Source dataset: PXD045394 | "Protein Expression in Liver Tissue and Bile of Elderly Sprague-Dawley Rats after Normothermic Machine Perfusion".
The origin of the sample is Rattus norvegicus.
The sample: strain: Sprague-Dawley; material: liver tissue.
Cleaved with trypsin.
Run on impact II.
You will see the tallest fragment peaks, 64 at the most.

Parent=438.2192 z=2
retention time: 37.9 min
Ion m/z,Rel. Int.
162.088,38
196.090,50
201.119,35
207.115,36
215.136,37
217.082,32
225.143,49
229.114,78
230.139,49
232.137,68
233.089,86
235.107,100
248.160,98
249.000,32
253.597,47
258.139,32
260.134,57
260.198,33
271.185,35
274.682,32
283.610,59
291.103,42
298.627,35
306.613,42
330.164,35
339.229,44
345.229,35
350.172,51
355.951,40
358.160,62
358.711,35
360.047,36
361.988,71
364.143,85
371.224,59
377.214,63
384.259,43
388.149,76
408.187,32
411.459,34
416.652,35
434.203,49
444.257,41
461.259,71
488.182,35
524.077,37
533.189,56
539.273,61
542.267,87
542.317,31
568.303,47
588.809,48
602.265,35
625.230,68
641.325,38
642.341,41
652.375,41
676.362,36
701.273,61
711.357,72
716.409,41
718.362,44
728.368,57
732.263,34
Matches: {"FSVYMTK": "60%"}
Measured neutral mass: 874.424 Da
Peaks accounted for: 235.11 is b2; 248.16 is y2; 542.27 is y4; 728.37 is y6; 641.33 is y5; 207.12 is a2